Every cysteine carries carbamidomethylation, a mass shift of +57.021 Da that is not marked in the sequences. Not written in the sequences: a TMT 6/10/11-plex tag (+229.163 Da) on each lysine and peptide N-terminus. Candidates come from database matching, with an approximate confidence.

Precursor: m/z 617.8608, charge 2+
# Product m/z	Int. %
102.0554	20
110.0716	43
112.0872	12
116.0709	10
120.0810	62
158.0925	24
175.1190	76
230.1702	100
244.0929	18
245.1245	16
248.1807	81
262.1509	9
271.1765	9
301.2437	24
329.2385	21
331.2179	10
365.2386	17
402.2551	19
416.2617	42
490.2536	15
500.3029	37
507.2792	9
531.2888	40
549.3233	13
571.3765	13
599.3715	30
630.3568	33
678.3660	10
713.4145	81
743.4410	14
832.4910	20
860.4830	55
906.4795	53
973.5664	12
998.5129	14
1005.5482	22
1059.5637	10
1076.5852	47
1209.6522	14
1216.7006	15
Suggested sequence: VGNVNFISR
Estimated probability: 99%
Formula: C52[13C]4H92N15[15N]O15
Share of listed intensity explained: 55%
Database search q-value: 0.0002
Residues the ladder does not order: G2-N3
Ions assigned:
175.1190,y1
262.1509,y2
906.4795,y8
329.2385,b1
500.3029,b3
599.3715,b4
713.4145,b5
860.4830,b6
973.5664,b7
158.0925,y1-17
245.1245,y2-17
301.2437,a1
571.3765,a4
832.4910,a6
112.0872,imm R-17
120.0810,imm F
230.1702,cleaved tag

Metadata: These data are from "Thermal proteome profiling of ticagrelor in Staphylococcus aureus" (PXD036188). The sample under study is from Staphylococcus aureus. Conditions of this sample: tmt mix: ticagrelor doses and temperatures (2D thermal proteome profiling). The enzyme used for digestion was trypsin. Acquired on Q Exactive.